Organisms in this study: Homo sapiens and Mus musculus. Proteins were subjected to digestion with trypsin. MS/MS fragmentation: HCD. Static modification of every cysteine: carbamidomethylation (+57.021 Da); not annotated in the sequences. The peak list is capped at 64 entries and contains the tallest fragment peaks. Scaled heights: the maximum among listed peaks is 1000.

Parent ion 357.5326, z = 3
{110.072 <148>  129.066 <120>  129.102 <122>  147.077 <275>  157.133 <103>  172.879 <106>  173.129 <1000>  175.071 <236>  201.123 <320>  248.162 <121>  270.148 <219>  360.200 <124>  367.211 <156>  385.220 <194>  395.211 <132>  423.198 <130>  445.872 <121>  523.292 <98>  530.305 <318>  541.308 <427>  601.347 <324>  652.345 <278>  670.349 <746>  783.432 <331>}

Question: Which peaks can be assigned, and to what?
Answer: y2 = 248.162 | y3 = 385.220 | y5 = 541.308 | y6 = 670.349 | y7 = 783.432 | b2 = 201.123 | y1-H2O = 129.102 | y3-H2O = 367.211 | y5-H2O = 523.292 | y6-H2O = 652.345 | b3-H2O = 270.148 | a2 = 173.129 | internal-SS-CO = 147.077 | internal-SS = 175.071 | internal-EGVH = 423.198 | imm. H = 110.072

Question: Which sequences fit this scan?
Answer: LSSLEGVHTK, probability 0.99